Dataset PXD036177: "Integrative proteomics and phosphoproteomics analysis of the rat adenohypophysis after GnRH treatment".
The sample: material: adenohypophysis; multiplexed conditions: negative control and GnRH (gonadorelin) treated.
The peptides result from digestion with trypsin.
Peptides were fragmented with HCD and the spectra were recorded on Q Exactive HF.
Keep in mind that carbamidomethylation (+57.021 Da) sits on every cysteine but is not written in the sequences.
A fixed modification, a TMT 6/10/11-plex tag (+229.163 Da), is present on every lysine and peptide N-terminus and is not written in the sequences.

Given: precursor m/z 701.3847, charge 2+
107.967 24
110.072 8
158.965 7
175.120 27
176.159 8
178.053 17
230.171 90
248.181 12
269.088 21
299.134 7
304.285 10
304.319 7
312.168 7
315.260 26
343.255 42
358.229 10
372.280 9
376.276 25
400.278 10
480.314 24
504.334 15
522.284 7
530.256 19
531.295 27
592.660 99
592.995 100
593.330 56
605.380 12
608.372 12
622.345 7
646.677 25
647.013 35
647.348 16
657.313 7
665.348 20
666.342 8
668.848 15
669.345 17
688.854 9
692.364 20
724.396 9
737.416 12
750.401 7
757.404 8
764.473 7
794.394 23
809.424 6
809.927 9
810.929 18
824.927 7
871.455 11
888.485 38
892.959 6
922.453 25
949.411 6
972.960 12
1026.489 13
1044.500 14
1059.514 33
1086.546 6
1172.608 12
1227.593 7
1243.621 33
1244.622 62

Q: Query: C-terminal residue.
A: It is lysine (K).

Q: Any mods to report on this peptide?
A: No reportable modification.

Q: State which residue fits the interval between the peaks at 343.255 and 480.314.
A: Delta = 137.059; match: histidine (H) (residue mass 137.059).

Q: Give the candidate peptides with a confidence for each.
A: LHQECEK
Conf.: firm, 99%

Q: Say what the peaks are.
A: 110.072 imm. H, 230.171 intact tag, 315.260 a1, 343.255 b1, 376.276 y1, 480.314 b2, 530.256 y6++, 608.372 b3, 665.348 y3, 737.416 b4, 794.394 y4, 922.453 y5, 1026.489 b6, 1059.514 y6

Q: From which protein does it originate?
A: Heat shock protein 105 kDa (Hsph1, Q66HA8), residues 266 to 272.